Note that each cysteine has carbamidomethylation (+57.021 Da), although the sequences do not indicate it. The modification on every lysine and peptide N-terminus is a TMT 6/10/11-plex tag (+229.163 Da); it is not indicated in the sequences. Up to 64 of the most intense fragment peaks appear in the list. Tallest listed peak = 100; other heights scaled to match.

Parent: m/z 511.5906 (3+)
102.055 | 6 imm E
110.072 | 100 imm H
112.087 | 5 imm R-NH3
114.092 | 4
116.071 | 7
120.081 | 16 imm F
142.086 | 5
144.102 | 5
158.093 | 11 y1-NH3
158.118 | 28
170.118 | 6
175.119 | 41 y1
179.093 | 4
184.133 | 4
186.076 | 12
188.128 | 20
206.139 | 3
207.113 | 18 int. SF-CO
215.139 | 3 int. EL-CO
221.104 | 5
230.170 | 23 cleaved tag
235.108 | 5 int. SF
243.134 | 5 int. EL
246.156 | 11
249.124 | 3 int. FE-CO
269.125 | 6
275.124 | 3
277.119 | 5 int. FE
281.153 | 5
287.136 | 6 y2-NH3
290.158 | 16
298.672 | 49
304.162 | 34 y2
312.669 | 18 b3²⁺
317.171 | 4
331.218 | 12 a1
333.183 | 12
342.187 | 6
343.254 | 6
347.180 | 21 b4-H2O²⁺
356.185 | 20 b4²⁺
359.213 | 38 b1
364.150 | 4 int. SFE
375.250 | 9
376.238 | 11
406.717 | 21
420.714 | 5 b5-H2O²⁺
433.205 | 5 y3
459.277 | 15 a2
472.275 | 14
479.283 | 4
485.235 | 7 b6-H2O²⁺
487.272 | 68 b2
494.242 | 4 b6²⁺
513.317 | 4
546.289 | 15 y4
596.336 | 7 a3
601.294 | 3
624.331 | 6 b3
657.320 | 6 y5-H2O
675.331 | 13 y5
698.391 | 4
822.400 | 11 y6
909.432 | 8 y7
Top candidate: EQHSFELEER
Probability correct: 0.99
Close rivals: nothing close
Modified residues: only the fixed ones | Formula: C63[13C]4H102N17[15N]O23 | Calculated mass: 1531.7470 Da | Share of listed intensity explained: 66% | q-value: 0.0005 | Source protein: Atlastin-3 (Atl3, Q91YH5) | Protein positions: 35-44 | Organism: Mus musculus

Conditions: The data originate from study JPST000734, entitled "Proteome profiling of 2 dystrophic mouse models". Taxon: Mus musculus. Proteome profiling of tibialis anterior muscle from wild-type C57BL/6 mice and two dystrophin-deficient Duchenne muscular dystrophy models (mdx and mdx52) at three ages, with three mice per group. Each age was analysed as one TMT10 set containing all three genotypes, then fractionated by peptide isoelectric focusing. Sample conditions: strain: C57BL/6 background; material: tibialis anterior muscle; health: mixed: healthy and Duchenne muscular dystrophy models; multiplexed genotypes: wild type, mdx, mdx52 (3 mice each); fraction: IEF fraction 45. For digestion, trypsin was used. Fragmentation: HCD; instrument: Q Exactive.